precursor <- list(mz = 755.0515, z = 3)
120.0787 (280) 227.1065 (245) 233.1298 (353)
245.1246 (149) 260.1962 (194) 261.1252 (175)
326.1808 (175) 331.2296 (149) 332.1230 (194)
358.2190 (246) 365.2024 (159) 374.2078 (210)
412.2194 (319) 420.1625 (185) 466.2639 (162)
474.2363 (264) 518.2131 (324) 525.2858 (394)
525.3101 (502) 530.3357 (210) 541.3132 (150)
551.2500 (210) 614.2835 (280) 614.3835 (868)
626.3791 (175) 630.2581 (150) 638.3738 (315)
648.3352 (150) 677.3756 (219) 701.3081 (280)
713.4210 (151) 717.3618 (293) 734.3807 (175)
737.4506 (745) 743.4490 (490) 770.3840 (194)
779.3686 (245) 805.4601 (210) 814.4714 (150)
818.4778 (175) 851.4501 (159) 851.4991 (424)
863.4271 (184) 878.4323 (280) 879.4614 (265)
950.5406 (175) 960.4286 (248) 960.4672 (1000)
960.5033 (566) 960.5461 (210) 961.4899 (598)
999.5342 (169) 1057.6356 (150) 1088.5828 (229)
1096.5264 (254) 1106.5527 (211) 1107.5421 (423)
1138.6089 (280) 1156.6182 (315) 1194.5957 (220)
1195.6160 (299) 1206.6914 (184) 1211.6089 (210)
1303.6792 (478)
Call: SPQVILVNM(+15.99)ASFPEC(+57.02)TAAAIK, 99%
Precursor mass error: -2.7 ppm
Explained intensity: 35%
Cleavages seen: 11 of 20
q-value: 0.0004
From protein: Ribosome-recycling factor, mitochondrial (Mrrf, Q9D6S7)
Protein's organism: Mus musculus
Order not fixed by the main ion series: S1-V4, L6-V7, M9-A10, C15-A18, I20-K21
Identified fragments: 120.08 immonium F | 260.20 y2 | 331.23 y3 | 412.22 b4 | 474.24 LVNM(+15.99) internal | 525.31 b5 | 630.26 PEC(+57.02)TAA internal | 717.36 y7-NH3 | 734.38 y7 | 737.45 b7 | 851.50 b8 | 863.43 y8 | 960.47 y9 | 1107.54 y10 | 1138.61 b11-H2O | 1156.62 b11 | 1194.60 y11 | 1303.68 b12

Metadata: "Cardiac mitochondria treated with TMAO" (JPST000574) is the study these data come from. The sample was prepared from Mus musculus. Conditions of this sample: run type: fraction series; material: cardiac mitochondria; extract: SDS-PAGE in-gel tryptic digest. The digestion used trypsin. Measured on TripleTOF 5600.